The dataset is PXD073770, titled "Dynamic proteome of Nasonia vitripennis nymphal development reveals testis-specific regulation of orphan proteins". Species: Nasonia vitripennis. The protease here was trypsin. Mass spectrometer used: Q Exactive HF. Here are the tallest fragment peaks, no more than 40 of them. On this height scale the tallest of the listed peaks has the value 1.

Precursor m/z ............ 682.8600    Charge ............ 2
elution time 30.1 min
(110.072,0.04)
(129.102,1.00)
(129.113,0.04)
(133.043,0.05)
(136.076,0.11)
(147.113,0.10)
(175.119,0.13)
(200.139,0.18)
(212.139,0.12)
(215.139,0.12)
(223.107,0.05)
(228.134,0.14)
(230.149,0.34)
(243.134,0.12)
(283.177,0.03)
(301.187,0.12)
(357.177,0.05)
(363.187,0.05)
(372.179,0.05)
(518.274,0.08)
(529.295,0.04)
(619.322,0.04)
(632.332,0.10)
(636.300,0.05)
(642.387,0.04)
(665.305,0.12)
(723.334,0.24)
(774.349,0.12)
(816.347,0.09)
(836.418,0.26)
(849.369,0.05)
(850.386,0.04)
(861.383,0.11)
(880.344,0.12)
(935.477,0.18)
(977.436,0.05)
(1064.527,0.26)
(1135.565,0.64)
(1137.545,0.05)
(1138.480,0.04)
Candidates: {"TKAEVISC[Carbamidomethyl]LSEK": "99%"}
PTMs: carbamidomethylation on C8
Calculated monoisotopic mass: 1363.7017 Da
Precursor error: +2.7 ppm
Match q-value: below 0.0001
Stretches of unproven order: C8-L9, S10-E11
Peak annotations:
(110.072,0.04) <unassigned>
(129.102,1.00) <y1-H2O>
(129.113,0.04) <unassigned>
(133.043,0.05) <immonium C(cam)>
(136.076,0.11) <unassigned>
(147.113,0.10) <y1>
(175.119,0.13) <unassigned>
(200.139,0.18) <int KA>
(212.139,0.12) <b2-H2O>
(215.139,0.12) <unassigned>
(223.107,0.05) <unassigned>
(228.134,0.14) <unassigned>
(230.149,0.34) <b2>
(243.134,0.12) <unassigned>
(283.177,0.03) <b3-H2O>
(301.187,0.12) <b3>
(357.177,0.05) <unassigned>
(363.187,0.05) <y3>
(372.179,0.05) <unassigned>
(518.274,0.08) <unassigned>
(529.295,0.04) <b5>
(619.322,0.04) <unassigned>
(632.332,0.10) <y11^2>
(636.300,0.05) <y5>
(642.387,0.04) <b6>
(665.305,0.12) <unassigned>
(723.334,0.24) <y6>
(774.349,0.12) <unassigned>
(816.347,0.09) <unassigned>
(836.418,0.26) <y7>
(849.369,0.05) <unassigned>
(850.386,0.04) <unassigned>
(861.383,0.11) <unassigned>
(880.344,0.12) <unassigned>
(935.477,0.18) <y8>
(977.436,0.05) <unassigned>
(1064.527,0.26) <y9>
(1135.565,0.64) <y10>
(1137.545,0.05) <unassigned>
(1138.480,0.04) <unassigned>